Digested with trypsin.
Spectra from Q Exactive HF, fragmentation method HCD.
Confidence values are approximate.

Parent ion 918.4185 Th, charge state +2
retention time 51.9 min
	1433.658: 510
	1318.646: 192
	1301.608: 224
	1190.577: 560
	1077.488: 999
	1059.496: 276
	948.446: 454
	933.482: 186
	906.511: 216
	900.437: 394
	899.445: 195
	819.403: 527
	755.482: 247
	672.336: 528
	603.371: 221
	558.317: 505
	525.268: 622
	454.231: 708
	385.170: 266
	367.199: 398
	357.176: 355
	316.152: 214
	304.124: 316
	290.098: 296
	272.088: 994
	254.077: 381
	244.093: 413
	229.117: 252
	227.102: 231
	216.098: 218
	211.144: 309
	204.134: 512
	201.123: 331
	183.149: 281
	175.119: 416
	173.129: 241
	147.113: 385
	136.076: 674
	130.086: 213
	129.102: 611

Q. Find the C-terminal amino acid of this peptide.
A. K (lysine).

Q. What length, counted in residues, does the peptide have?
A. The peptide is 16 residues long.

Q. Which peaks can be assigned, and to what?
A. [(147.113, "y1 +K"), (204.134, "y2 +G"), (367.199, "y3 +Y"), (454.231, "y4 +S"), (525.268, "y5 +A"), (672.336, "y6 +F"), (819.403, "y7 +F"), (948.446, "y8 +E"), (1077.488, "y9 +E"), (1190.577, "y10 +L"), (1433.658, "y12 +DQ"), (290.098, "b3 +DSS"), (129.102, "y1-18"), (130.086, "y1-17"), (1301.608, "y11-17"), (272.088, "b3-18"), (385.170, "b4-18"), (173.129, "SL-28 internal"), (201.123, "SL internal"), (216.098, "DQ-28 internal"), (229.117, "LD internal"), (244.093, "DQ internal"), (316.152, "SLD internal"), (357.176, "LDQ internal"), (136.076, "imm(Y)")]

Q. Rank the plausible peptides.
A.
1) DSSLDQLEEFFASYGK, 99%

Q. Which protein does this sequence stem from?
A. Lupus La protein (pdam_00008634, A0A3M6TJM7, Pocillopora damicornis), residues 125 to 140.